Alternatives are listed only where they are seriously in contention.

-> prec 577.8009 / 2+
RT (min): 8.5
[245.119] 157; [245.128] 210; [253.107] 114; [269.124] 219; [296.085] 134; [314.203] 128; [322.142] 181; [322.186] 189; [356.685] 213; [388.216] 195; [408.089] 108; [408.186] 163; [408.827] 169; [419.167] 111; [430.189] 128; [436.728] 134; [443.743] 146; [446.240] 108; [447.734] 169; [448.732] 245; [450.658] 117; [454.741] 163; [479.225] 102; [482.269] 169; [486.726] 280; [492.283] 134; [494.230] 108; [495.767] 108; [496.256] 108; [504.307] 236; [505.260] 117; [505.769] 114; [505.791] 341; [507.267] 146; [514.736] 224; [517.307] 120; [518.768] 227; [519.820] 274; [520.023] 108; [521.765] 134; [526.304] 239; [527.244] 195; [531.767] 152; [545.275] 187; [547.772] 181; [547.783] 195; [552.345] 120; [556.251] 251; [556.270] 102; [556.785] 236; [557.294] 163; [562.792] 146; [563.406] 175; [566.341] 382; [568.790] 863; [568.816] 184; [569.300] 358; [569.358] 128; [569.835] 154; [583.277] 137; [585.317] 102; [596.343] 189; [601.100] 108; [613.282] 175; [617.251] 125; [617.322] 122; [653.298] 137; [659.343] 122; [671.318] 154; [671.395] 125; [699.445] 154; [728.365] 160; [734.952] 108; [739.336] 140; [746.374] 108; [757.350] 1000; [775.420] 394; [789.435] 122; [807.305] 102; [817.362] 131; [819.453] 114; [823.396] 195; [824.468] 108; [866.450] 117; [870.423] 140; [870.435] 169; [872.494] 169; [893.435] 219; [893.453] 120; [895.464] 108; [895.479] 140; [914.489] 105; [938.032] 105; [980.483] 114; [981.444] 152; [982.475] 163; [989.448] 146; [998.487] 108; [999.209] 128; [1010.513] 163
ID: GARISSSSFSR
Estimated confidence: confident
Mods: none; Chemical formula: C47H79N17O17; Calculated mass: 1153.5840 Da; Precursor mass error: +2.8 ppm; Intensity explained: 21%; Backbone bonds with an ion: 7 of 10; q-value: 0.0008; Source protein: Keratin, type II cytoskeletal 8 (Krt8, P11679); Residues: 30-40; Taxon: Mus musculus; Order taken from the database: G1-R3
Fragment matches: 496.256 -> y4, 583.277 -> y5, 757.350 -> y7, 870.435 -> y8, 659.343 -> b7, 746.374 -> b8, 893.453 -> b9, 980.483 -> b10, 245.128 -> y2-17, 479.225 -> y4-17, 653.298 -> y6-17, 739.336 -> y7-18, 505.260 -> y9-17^2+, 728.365 -> b8-18, 568.790 -> precursor-18^2+, 322.142 -> SSF internal

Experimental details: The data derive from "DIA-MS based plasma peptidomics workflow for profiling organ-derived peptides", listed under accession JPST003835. Sample organism: Mus musculus. Conditions of this sample: material: pancreas; extract: endogenous peptide extract. The workflow contained no protease digestion step. Acquired on timsTOF HT.